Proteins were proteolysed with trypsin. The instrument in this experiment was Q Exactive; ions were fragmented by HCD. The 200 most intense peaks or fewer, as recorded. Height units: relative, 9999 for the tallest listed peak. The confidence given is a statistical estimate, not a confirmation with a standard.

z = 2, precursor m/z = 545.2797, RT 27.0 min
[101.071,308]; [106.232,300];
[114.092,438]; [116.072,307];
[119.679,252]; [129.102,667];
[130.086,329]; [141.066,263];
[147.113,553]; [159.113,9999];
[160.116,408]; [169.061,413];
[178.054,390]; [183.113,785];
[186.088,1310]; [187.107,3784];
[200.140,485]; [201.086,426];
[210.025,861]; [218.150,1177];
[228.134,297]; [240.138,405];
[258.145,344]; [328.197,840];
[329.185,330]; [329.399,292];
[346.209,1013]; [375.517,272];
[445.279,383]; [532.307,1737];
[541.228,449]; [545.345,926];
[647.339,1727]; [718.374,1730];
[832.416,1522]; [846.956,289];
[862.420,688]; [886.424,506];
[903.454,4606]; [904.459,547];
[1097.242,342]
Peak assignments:
imm. Q: 101.071
y1-H2O: 129.102
y1-NH3: 130.086
y1: 147.113
a2: 159.113
a2 13C: 160.116
int. AN: 186.088
b2: 187.107
y2-H2O: 200.140
y2: 218.150
int. VQ: 228.134
b3-H2O: 240.138
b3: 258.145
y3-H2O: 328.197
y3-NH3: 329.185
y3: 346.209
y4: 445.279
y5: 532.307
b6-NH3: 541.228
y6: 647.339
y7: 718.374
y8: 832.416
y9-NH3: 886.424
y9: 903.454
y9 13C: 904.459
Leading candidate: SVANADSVQAK (confident)
Modifications: none
Molecular formula: C44H76N14O18
Monoisotopic mass: 1088.5462 Da
Precursor error: -1.2 ppm
Cleavages seen: 9 of 10
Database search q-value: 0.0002
Order not fixed by the main ion series: S1-V2